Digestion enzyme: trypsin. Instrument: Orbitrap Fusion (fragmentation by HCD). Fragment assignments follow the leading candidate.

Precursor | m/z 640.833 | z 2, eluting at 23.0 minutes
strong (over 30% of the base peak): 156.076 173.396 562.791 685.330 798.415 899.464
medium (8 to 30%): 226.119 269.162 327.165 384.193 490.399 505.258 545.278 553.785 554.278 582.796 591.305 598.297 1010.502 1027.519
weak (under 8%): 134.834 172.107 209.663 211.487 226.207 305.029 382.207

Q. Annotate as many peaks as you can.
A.
156.076  y1
226.119  internal PQ
269.162  y2
327.165  internal PQT
382.207  b4
505.258  y9-H2O^2+
553.785  y10-H2O^2+
554.278  y10-NH3^2+
562.791  y10^2+
591.305  y11^2+
598.297  y5
685.330  y6
798.415  y7
899.464  y8
1010.502  y9-NH3
1027.519  y9

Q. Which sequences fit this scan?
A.
1. VGPQTISNSQLH: 99%

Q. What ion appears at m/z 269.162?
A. m/z 269.162 is due to y2, that is, the last 2 residues (LH), charge 1+.